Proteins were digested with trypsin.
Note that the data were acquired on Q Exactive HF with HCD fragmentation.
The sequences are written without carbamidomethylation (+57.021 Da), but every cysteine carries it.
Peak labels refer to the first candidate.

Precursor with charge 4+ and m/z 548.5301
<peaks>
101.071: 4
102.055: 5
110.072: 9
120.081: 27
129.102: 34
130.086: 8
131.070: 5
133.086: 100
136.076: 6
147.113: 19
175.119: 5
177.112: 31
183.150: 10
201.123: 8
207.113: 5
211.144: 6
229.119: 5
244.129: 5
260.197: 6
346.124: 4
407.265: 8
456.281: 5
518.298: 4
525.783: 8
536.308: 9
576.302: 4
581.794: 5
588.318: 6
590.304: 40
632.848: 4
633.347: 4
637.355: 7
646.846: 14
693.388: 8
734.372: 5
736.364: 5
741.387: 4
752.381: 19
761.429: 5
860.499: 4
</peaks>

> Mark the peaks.
* 147.11 = y1
* 260.20 = y2
* 407.27 = y3
* 536.31 = y4
* 637.36 = y5
* 752.38 = y6
* 244.13 = b2
* 456.28 = b4
* 525.78 = b9^2
* 590.30 = b10^2
* 646.85 = b11^2
* 129.10 = y1-H2O
* 130.09 = y1-NH3
* 518.30 = y4-H2O
* 734.37 = y6-H2O
* 581.79 = b10-NH3^2
* 201.12 = SI internal
* 229.12 = DL internal
* 346.12 = DTE internal
* 101.07 = imm(Q)
* 102.06 = imm(E)
* 110.07 = imm(H)
* 120.08 = imm(F)

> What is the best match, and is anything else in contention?
KDLVSIEHQELM(+15.99)DTEFLK (confidence 0.99)

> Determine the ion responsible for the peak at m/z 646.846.
The signal at m/z 646.846 corresponds to b11^2, namely the first 11 residues (KDLVSIEHQEL), charge 2+.